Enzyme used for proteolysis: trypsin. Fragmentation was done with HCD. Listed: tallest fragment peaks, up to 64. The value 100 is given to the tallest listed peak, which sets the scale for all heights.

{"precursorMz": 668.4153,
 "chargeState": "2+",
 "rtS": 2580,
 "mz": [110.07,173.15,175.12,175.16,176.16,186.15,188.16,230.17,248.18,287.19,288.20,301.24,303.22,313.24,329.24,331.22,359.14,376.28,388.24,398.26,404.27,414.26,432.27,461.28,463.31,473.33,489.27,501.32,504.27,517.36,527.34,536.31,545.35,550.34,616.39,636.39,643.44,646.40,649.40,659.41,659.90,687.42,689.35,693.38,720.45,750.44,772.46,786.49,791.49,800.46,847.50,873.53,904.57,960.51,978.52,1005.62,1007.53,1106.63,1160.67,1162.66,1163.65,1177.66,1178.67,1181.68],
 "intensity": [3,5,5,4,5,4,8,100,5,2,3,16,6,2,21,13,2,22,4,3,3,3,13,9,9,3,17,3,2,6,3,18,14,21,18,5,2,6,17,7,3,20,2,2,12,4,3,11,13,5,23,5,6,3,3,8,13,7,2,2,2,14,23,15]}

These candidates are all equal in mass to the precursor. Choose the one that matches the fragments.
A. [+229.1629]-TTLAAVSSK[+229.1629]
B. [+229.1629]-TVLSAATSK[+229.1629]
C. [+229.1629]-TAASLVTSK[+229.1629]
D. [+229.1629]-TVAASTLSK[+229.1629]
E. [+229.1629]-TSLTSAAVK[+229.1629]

It's A: [+229.1629]-TTLAAVSSK[+229.1629]. A count of matched b and y ions gives 14 for A, 6 for B, 7 for C, 6 for D and 3 for E.

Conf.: very high
Interpreted peaks: tag ion 230.17, a1 303.22, b1 331.22, y1 376.28, a2 404.27, b2-H2O 414.26, b2 432.27, y2 463.31, a3 517.36, b3-H2O 527.34, b3 545.35, y3 550.34, b4 616.39, p-H2O++ 659.41, b5 687.42, y5 720.45, b6 786.49, y6 791.49, b7 873.53, y7 904.57, y8 1005.62
Looks chimeric with: [+229.1629]-VC[+57.0215]PTIC[+57.0215]K[+229.1629] (2+), giving b2 489.27, y2 536.31, y4 750.44, b5 800.46, y5 847.50, y6 1007.53